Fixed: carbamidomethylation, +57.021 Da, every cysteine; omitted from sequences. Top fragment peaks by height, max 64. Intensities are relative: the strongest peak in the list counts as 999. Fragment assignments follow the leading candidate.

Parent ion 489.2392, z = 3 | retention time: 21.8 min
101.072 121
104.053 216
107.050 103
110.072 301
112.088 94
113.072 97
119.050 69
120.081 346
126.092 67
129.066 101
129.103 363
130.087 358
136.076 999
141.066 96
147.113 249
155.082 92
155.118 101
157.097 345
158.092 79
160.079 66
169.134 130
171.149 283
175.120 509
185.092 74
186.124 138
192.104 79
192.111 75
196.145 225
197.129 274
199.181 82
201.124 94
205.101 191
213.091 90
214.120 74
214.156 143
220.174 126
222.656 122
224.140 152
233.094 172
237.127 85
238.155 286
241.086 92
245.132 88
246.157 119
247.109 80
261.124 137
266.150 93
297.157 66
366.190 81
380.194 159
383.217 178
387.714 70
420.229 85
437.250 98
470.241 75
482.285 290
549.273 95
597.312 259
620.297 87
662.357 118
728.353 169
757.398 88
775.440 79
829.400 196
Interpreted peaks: a_1 = 101.07, immonium M = 104.05, immonium H = 110.07, immonium R-NH3 = 112.09, immonium Y = 136.08, y_1-NH3 = 158.09, y_1 = 175.12, y_3++ = 192.11, a_2 = 214.16, b_2-H2O = 224.14, y_2 = 246.16, y_3-NH3 = 366.19, y_3 = 383.22, y_4 = 482.29, y_5 = 597.31, y_6 = 728.35, y_7 = 829.40
Proposed peptide: QLYTMTMDVHAR - 99%
Molecular formula: C62H100N18O19S2
Mass error: +7.1 ppm
Protein match: RNA cytidine acetyltransferase (KRE33, P53914)
Observed mass: 1464.696 Da

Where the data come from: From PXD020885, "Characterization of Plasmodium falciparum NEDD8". The sample was taken from Saccharomyces cerevisiae. Enzyme: trypsin. Tandem mass spectra were obtained on Q Exactive HF by means of HCD fragmentation.